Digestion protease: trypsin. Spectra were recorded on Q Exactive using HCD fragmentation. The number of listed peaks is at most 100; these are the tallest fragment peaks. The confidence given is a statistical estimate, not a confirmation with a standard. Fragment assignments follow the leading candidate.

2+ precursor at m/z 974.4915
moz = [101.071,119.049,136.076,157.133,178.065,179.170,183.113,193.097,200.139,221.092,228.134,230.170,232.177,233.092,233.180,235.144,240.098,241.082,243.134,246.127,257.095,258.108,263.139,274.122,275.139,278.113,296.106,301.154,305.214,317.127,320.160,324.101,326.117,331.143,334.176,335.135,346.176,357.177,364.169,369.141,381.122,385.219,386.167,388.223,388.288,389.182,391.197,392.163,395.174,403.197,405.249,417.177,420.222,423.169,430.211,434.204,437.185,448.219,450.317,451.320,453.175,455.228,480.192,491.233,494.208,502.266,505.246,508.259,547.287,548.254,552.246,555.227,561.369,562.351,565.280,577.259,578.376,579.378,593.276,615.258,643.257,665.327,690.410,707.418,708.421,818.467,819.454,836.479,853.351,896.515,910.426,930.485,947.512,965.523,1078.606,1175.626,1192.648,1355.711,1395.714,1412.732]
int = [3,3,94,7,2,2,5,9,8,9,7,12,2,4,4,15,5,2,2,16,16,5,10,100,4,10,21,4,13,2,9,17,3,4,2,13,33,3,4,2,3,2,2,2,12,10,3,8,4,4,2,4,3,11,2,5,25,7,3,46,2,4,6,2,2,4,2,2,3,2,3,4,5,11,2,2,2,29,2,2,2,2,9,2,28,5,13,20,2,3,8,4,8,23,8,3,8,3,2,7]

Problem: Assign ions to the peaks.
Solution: 451.320 [y1], 579.378 [y2], 708.421 [y3], 836.479 [y4], 965.523 [y5], 1078.606 [y6], 1192.648 [y7], 1355.711 [y8], 1412.732 [y9], 274.122 [b2], 437.185 [b3], 593.276 [b5], 561.369 [y2-18], 562.351 [y2-17], 690.410 [y3-18], 818.467 [y4-18], 819.454 [y4-17], 947.512 [y5-18], 1175.626 [y7-17], 1395.714 [y9-17], 853.351 [b7-17], 246.127 [a2], 565.280 [a5], 193.097 [int. GY-28], 200.139 [int. NI-28], 221.092 [int. GY], 228.134 [int. NI], 235.144 [int. YV-28], 240.098 [int. EQ-18], 243.134 [int. IE], 258.108 [int. EQ], 263.139 [int. YV], 278.113 [int. YN], 296.106 [int. C(cam)Y-28], 320.160 [int. YVG], 324.101 [int. C(cam)Y], 335.135 [int. GYN], 357.177 [int. NIE], 386.167 [int. QEQ], 391.197 [int. YNI], 423.169 [int. C(cam)YV], 434.204 [int. VGYN], 448.219 [int. GYNI], 480.192 [int. C(cam)YVG], 101.071 [imm Q], 136.076 [imm Y], 305.214 [intact tag]

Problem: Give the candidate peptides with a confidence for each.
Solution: LC(cam)YVGYNIEQEQK(tmtpro)
Estimated confidence: 0.99

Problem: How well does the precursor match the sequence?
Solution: Calc. m/z 974.4939, error -2.5 ppm.

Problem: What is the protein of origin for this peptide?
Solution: Actin-related protein 2 (ACTR2, P61160), residues 220 to 232.